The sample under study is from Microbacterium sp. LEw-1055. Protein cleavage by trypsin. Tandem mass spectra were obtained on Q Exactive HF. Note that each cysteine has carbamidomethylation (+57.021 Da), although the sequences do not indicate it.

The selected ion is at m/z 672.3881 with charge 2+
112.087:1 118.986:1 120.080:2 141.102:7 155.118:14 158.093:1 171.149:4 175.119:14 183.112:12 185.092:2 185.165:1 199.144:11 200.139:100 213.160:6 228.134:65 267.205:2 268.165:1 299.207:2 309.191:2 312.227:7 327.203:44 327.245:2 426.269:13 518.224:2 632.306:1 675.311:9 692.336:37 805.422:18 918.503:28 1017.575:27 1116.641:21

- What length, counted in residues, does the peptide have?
  12 residues long.

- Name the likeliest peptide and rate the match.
  NIVVIIPSFGER
Estimated probability: 99%

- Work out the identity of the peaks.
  {"200.139": "a2", "228.134": "b2", "327.203": "b3", "692.336": "y6", "918.503": "y8", "1017.575": "y9", "1116.641": "y10", "805.422": "y7", "175.119": "y1", "426.269": "b4", "199.144": "int(VV)", "675.311": "y6-NH3", "312.227": "int(IVV)", "213.160": "int(IV)", "171.149": "int(VV-CO)", "518.224": "int(PSFGE)", "309.191": "b3-H2O", "120.080": "immonium F", "185.092": "int(PS)", "299.207": "a3", "185.165": "int(IV-CO)", "158.093": "y1-NH3", "112.087": "immonium R-NH3"}